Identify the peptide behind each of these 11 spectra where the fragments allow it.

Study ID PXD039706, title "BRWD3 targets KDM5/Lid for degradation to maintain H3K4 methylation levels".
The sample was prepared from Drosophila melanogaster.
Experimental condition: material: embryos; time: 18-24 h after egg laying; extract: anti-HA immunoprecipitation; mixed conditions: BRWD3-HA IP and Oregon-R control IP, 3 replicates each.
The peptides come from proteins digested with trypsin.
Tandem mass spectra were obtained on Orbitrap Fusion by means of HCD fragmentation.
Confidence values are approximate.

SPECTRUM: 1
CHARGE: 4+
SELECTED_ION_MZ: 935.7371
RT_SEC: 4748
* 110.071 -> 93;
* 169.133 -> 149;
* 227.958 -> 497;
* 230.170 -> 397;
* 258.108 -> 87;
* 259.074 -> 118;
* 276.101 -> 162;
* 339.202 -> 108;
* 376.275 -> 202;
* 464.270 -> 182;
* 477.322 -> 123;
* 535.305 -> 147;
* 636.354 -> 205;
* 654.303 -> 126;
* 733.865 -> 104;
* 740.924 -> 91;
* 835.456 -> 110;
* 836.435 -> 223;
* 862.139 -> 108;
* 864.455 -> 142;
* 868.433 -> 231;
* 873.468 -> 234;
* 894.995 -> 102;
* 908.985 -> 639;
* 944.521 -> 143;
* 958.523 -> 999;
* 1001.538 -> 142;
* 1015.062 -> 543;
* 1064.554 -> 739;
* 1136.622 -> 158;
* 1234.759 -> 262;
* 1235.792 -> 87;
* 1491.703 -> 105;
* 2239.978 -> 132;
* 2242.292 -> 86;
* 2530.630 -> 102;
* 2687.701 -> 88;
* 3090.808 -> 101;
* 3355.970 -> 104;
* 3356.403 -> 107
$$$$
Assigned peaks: 654.303 -> y5, 868.433 -> y7 +TL, 1064.554 -> y9 +PV, 1001.538 -> b8, 873.468 -> b12++, 908.985 -> b13++ +A, 958.523 -> b14++ +V, 1015.062 -> b15++ +I, 864.455 -> b12-H2O++, 258.108 -> int QE, 276.101 -> int M[+15.9949]Q, 230.170 -> intact tag
Likeliest peptide: [+229.1629]-LAQTGSVDK[+229.1629]EEEAVIIEM[+15.9949]QEPVTLTFAC[+57.0215]R picked at isotope +1
Confidence: leaning, 80%
Next best: [+229.1629]-LAQTGSVDK[+229.1629]EEEAVIIEM[+15.9949]Q[+0.9840]EPVTLTFAC[+57.0215]R [doubtful, 5%]
The extra dalton could be deamidation or an isotope peak.

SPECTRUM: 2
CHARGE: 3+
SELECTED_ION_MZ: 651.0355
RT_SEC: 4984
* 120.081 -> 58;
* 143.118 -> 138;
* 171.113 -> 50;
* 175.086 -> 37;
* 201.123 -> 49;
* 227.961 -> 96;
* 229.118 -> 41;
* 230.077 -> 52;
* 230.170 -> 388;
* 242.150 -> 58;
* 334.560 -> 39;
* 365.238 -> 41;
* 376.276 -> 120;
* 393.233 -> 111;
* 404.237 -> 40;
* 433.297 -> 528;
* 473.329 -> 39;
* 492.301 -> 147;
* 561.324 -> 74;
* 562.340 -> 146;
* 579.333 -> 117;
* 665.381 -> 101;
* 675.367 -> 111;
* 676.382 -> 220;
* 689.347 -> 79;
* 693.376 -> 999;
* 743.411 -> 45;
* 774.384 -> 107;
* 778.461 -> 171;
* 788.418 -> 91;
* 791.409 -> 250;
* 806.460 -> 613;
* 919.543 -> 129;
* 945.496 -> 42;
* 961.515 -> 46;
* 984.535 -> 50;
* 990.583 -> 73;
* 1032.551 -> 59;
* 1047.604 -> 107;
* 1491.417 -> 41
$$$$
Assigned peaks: 376.276 -> y1 +K[+229.1629], 433.297 -> y2 +G, 562.340 -> y3 +E, 676.382 -> y4 +N, 791.409 -> y5 +D, 961.515 -> y7 +GI, 1032.551 -> y8 +A, 393.233 -> b1 +[+229.1629]-Y, 492.301 -> b2 +V, 579.333 -> b3 +S, 693.376 -> b4 +N, 806.460 -> b5 +I, 919.543 -> b6 +L, 990.583 -> b7 +A, 1047.604 -> b8 +G, 774.384 -> y5-NH3, 561.324 -> b3-H2O, 675.367 -> b4-H2O, 365.238 -> a1, 665.381 -> a4, 778.461 -> a5, 143.118 -> int GI-CO, 171.113 -> int GI, 201.123 -> int ID-CO, 229.118 -> int ID, 230.077 -> int DN, 242.150 -> int LAG, 230.170 -> intact tag
Likeliest peptide: [+229.1629]-YVSNILAGIDNEGK[+229.1629]
Confidence: confident, 99%
Mass error: +1.0 ppm | Bonds covered: 13 of 13

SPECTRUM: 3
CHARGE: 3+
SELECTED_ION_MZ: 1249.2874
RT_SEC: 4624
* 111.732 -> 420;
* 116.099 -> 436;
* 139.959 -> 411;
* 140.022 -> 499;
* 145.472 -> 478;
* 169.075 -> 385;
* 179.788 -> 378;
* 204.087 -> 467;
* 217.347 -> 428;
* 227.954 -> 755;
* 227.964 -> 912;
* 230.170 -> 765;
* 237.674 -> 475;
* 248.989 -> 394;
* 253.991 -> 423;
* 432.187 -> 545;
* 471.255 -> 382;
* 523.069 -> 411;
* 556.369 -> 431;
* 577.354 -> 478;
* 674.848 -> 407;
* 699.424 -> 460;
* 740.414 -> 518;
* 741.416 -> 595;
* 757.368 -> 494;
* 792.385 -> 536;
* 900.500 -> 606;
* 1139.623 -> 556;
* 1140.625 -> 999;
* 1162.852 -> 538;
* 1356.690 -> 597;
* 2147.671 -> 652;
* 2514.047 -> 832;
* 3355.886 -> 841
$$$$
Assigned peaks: 577.354 -> y4, 740.414 -> y5 +Y, 699.424 -> b4, 900.500 -> b6 +NS, 1139.623 -> b9 +PAA, 230.170 -> intact tag, 741.416 -> y5 13C, 1140.625 -> b9 13C
Likeliest peptide: [+229.1629]-LLQDNSPAAPSGAINYDPYGNPQQFDYSGGK[+229.1629] picked at isotope +3
Confidence: tentative, 55%

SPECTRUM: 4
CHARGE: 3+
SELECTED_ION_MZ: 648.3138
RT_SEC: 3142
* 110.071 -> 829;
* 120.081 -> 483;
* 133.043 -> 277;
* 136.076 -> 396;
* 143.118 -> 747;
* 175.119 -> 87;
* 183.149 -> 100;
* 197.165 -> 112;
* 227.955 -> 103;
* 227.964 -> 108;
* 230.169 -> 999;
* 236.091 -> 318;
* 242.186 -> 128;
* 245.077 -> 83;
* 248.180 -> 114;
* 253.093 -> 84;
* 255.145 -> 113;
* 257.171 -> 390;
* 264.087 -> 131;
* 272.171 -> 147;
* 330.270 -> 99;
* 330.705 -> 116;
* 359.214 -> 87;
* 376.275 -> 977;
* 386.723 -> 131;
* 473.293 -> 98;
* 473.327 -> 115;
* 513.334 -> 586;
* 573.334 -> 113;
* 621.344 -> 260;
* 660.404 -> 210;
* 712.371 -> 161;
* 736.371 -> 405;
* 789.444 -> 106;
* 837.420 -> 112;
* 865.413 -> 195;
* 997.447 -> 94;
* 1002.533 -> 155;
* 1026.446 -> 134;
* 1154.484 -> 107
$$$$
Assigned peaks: 376.275 -> y1 +K[+229.1629], 513.334 -> y2 +H, 257.171 -> y2++, 660.404 -> y3 +F, 330.705 -> y3++, 789.444 -> y4 +E, 621.344 -> b2 +[+229.1629]-YK[+100.0160], 736.371 -> b3 +D, 865.413 -> b4 +E, 1154.484 -> b6 +C[+57.0215]E, 837.420 -> a4, 245.077 -> int DE, 110.071 -> imm H, 120.081 -> imm F, 133.043 -> imm C(cam), 136.076 -> imm Y, 230.169 -> intact tag
Likeliest peptide: [+229.1629]-YK[+100.0160]DEC[+57.0215]EEFHK[+229.1629]
Confidence: fairly confident, 90%
Mass error: +0.6 ppm | Bonds covered: 7 of 9

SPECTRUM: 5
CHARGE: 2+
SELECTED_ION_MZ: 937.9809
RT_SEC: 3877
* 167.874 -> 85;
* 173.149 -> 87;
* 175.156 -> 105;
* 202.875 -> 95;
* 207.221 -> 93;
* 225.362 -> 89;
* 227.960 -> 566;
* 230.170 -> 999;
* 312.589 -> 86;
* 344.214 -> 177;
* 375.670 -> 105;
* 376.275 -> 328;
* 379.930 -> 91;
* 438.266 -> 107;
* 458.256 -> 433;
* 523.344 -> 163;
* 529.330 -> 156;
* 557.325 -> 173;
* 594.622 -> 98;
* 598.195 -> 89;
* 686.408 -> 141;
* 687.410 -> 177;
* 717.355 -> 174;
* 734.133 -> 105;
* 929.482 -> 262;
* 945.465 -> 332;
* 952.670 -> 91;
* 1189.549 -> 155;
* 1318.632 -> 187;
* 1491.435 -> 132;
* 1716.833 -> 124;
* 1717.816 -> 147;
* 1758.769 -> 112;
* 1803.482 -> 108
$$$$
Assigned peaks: 376.275 -> y1 +K[+229.1629], 523.344 -> y2 +F, 686.408 -> y3 +Y, 344.214 -> b1 +[+229.1629]-N, 458.256 -> b2 +N, 557.325 -> b3 +V, 717.355 -> b4 +C[+57.0215], 945.465 -> b6 +LD, 529.330 -> a3, 230.170 -> intact tag, 687.410 -> y3 13C
Likeliest peptide: [+229.1629]-NNVC[+57.0215]LDNEYFK[+229.1629] picked at isotope +1
Confidence: confident, 99%
Bonds covered: 8 of 10

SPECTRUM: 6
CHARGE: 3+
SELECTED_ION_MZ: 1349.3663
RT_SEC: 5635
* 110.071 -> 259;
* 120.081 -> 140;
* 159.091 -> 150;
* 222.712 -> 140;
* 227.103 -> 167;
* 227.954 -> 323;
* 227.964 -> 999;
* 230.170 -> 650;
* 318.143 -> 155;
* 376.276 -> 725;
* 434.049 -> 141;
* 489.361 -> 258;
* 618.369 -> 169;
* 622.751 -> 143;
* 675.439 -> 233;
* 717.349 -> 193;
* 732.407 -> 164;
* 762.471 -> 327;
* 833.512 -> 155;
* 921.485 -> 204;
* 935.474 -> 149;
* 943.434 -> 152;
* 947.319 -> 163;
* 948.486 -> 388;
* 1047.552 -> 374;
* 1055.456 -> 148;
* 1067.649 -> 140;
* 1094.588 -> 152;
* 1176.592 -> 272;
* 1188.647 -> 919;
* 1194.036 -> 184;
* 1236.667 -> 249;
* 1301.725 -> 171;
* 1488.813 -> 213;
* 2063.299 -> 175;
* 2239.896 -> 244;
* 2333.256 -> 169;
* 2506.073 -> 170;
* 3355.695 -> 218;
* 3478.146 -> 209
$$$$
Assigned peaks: 376.276 -> y1 +K[+229.1629], 489.361 -> y2 +I, 675.439 -> y3 +W, 762.471 -> y4 +S, 833.512 -> y5 +A, 1188.647 -> y8 +PEE, 1301.725 -> y9 +L, 618.369 -> b4, 732.407 -> b5 +N, 948.486 -> b7 +SE, 1047.552 -> b8 +V, 1488.813 -> b12, 935.474 -> b15-NH3++, 227.103 -> int PE, 110.071 -> imm H, 120.081 -> imm F, 159.091 -> imm W, 230.170 -> intact tag
Likeliest peptide: [+229.1629]-TSSINSEVQSLIFNHNDNEATITLPEEASWIK[+229.1629]
Confidence: fairly confident, 90%
Mass error: +2.1 ppm | Bonds covered: 12 of 31

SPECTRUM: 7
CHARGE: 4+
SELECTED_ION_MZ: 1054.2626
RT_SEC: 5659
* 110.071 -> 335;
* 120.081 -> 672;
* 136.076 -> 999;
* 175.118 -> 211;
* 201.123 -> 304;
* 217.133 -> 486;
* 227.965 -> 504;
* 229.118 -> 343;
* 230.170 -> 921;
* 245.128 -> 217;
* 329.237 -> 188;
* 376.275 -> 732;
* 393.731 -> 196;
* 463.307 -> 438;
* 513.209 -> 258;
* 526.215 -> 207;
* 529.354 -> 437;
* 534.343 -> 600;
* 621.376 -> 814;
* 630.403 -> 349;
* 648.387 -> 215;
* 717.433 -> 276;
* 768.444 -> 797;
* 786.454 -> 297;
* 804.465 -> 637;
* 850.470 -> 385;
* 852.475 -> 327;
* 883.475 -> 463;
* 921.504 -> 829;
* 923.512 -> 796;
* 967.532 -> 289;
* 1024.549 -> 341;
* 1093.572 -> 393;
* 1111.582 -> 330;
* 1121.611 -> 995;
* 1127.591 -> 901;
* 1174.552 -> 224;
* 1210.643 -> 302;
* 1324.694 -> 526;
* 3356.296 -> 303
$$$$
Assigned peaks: 376.275 -> y1 +K[+229.1629], 463.307 -> y2 +S, 534.343 -> y3 +A, 621.376 -> y4 +S, 768.444 -> y5 +F, 883.475 -> y6 +D, 1127.591 -> y8 +PF, 329.237 -> b1 +[+229.1629]-V, 529.354 -> b3 +TV, 630.403 -> b4 +T, 717.433 -> b5 +S, 804.465 -> b6 +S, 967.532 -> b7 +Y, 1024.549 -> b8 +G, 1111.582 -> b9 +S, 1210.643 -> b10 +V, 1324.694 -> b11 +N, 786.454 -> b6-H2O, 1093.572 -> b9-H2O, 201.123 -> int TV, 217.133 -> int PF-CO, 245.128 -> int PF, 120.081 -> imm F, 136.076 -> imm Y, 230.170 -> intact tag
Likeliest peptide: [+229.1629]-VTVTSSYGSVNPSNSNFSSFYTPFGNNPFDFSASK[+229.1629] picked at isotope +2
Confidence: fairly confident, 85%
Bonds covered: 17 of 34

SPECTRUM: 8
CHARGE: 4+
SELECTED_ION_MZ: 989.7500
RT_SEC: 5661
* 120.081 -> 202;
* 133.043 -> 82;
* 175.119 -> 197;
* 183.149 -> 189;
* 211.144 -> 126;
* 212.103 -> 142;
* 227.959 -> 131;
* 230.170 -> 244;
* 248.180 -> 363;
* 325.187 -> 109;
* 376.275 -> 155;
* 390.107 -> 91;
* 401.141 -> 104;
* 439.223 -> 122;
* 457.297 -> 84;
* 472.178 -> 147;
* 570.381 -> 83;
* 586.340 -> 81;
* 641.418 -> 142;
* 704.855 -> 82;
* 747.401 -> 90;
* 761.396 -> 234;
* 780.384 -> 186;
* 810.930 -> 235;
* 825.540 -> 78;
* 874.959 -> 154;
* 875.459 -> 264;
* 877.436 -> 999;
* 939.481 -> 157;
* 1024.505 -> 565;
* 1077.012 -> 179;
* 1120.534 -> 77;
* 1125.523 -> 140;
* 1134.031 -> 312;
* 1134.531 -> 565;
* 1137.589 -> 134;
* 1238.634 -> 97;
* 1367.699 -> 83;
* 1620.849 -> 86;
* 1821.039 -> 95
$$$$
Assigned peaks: 175.119 -> y1 +R, 780.384 -> y8, 877.436 -> y9 +P, 439.223 -> y9++, 1024.505 -> y10 +F, 1137.589 -> y11 +L, 1238.634 -> y12 +T, 704.855 -> b11++, 761.396 -> b12++ +L, 1620.849 -> b13 +V, 810.930 -> b13++, 874.959 -> b14++ +Q, 939.481 -> b15++ +E, 1077.012 -> b17++ +C[+57.0215]D, 1134.031 -> b18++ +N, 1125.523 -> b18-NH3++, 183.149 -> int PL-CO, 211.144 -> int PL, 212.103 -> int NP, 325.187 -> int NPL, 390.107 -> int C[+57.0215]DN, 120.081 -> imm F, 133.043 -> imm C(cam), 230.170 -> intact tag, 875.459 -> b14++ 13C, 1134.531 -> b18++ 13C
Likeliest peptide: [+229.1629]-NNDALH[+57.0215]ASLEGLVQEC[+57.0215]DNPLLQTLFPSGSSTSVR
Confidence: doubtful, 35%

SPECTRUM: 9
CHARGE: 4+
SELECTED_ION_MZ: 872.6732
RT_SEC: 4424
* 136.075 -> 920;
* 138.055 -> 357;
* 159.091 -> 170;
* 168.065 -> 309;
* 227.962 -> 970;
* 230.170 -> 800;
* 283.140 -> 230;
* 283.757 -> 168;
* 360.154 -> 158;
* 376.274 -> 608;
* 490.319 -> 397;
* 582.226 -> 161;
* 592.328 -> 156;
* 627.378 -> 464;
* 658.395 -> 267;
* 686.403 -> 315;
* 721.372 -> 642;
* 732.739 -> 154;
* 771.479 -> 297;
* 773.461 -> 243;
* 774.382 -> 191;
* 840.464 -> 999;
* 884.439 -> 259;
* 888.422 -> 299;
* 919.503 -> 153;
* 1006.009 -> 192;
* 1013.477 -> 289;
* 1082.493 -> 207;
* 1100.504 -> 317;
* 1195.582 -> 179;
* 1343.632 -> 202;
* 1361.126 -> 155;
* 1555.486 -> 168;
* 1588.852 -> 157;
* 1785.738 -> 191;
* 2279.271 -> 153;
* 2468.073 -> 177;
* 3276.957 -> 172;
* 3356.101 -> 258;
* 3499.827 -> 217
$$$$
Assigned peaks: 376.274 -> y1 +K[+229.1629], 490.319 -> y2 +N, 627.378 -> y3 +H, 592.328 -> b3 +[+229.1629]-FSQ, 721.372 -> b4 +E, 884.439 -> b5 +Y, 1013.477 -> b6 +E, 1100.504 -> b7 +S, 1082.493 -> b7-H2O, 1195.582 -> b8-H2O, 283.140 -> int PGQ, 136.075 -> imm Y, 159.091 -> imm W, 230.170 -> intact tag
Likeliest peptide: [+229.1629]-FSQEYESIEPGQQFTWDNSNLEHNK[+229.1629] picked at isotope +2
Confidence: fairly confident, 85%
Bonds covered: 8 of 24

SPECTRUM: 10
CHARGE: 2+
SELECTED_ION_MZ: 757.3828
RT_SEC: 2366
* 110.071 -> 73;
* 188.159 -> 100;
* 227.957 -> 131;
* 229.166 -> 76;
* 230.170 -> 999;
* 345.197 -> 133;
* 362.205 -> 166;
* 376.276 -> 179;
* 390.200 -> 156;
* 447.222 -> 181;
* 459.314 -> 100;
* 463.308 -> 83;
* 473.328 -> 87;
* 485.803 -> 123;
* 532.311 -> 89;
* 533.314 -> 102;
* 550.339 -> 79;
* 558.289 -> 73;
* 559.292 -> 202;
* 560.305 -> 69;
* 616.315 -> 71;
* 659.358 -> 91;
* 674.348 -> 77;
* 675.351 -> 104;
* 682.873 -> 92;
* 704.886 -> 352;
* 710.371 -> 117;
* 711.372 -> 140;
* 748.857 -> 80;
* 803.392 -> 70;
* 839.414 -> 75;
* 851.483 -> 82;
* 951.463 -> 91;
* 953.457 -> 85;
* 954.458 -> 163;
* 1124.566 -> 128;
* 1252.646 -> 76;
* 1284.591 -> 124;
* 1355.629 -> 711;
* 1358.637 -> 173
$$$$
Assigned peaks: 376.276 -> y1 +K[+229.1629], 463.308 -> y2 +S, 550.339 -> y3 +S, 710.371 -> y4 +C[+57.0215], 839.414 -> y5 +E, 953.457 -> y6 +N, 390.200 -> b1 +[+229.1629]-C[+57.0215], 447.222 -> b2 +G, 560.305 -> b3 +I, 674.348 -> b4 +N, 803.392 -> b5 +E, 533.314 -> y3-NH3, 362.205 -> a1, 532.311 -> a3, 230.170 -> intact tag, 675.351 -> b4 13C, 711.372 -> y4 13C, 954.458 -> y6 13C
Likeliest peptide: [+229.1629]-C[+57.0215]GINEC[+57.0215]SSK[+229.1629] picked at isotope +1
Confidence: confident, 99%
Bonds covered: 8 of 8

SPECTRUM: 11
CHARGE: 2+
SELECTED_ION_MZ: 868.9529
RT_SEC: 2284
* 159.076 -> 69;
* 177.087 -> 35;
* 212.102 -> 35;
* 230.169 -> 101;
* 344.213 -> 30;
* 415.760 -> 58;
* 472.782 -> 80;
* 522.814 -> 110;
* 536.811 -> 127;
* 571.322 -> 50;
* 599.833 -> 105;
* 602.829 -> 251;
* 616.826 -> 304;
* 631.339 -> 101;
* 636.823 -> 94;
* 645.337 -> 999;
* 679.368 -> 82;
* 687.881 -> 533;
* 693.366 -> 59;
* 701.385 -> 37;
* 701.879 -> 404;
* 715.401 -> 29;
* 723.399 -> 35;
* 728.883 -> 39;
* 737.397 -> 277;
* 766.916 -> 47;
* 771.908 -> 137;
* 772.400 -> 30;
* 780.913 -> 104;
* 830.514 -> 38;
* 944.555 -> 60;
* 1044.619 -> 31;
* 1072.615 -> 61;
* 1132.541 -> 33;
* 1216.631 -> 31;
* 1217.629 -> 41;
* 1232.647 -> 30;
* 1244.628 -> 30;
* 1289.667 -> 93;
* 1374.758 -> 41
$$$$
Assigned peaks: 177.087 -> y2 +AS, 344.213 -> b1 +[+229.1629]-N, 830.514 -> b3 +K[+229.1629]E, 944.555 -> b4 +N, 1072.615 -> b5 +Q, 1232.647 -> b6 +C[+57.0215], 616.826 -> b6++, 1289.667 -> b7 +G, 645.337 -> b7++, 701.879 -> b8++ +I, 737.397 -> b9++ +A, 780.913 -> b10++ +S, 159.076 -> y2-H2O, 636.823 -> b7-NH3++, 693.366 -> b8-NH3++, 728.883 -> b9-NH3++, 771.908 -> b10-H2O++, 772.400 -> b10-NH3++, 1044.619 -> a5, 230.169 -> intact tag
Likeliest peptide: [+229.1629]-NK[+229.1629]ENQC[+57.0215]GIASAS
Confidence: confident, 99%
Mass error: -0.9 ppm | Bonds covered: 9 of 11